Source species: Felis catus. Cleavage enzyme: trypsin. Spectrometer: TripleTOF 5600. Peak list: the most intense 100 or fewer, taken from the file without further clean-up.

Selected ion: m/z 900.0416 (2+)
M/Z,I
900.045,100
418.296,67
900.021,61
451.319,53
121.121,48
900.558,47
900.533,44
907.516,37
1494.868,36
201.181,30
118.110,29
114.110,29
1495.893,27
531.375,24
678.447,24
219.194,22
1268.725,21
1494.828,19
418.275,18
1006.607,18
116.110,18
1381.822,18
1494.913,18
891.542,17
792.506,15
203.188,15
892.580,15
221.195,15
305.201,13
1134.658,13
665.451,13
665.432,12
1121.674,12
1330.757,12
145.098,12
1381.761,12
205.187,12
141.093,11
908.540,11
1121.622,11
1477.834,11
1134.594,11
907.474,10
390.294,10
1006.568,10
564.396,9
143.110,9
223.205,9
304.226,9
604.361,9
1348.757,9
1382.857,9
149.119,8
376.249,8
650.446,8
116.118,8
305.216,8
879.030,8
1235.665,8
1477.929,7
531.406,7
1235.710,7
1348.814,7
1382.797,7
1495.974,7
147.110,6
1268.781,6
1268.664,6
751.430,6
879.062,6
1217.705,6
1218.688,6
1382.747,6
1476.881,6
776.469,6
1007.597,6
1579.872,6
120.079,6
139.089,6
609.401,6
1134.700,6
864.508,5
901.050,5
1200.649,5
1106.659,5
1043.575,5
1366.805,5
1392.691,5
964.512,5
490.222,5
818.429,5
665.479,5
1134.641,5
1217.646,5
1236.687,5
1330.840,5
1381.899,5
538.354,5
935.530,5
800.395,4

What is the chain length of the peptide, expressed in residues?
The peptide is 10 residues long.

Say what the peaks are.
900.045,parent(2+)
418.296,b1
451.319,y1
121.121,tag reporter
907.516,b5
118.110,tag reporter
114.110,tag reporter
531.375,b2
678.447,b3
1268.725,y8
1006.607,b6
116.110,tag reporter
1381.822,y9
891.542,parent-NH3(2+)
792.506,b4
892.580,y5
665.451,y3
1330.757,b9-H2O
390.294,a1
564.396,y2
1348.757,b9
650.446,a3
116.118,tag reporter
1235.710,b8
1217.705,b8-H2O
1218.688,b8-NH3
776.469,y4-NH3
1007.597,y6
1106.659,a7
1134.641,b7

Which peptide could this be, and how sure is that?
[iTRAQ8plex]-LLFNDVQTLK[iTRAQ8plex] (confidence 99%)

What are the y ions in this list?
y1, y2, y3, y5, y6, y8 and y9.

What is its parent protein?
Plectin (PYGM, A0ABI7VTX6), residues 840 to 849.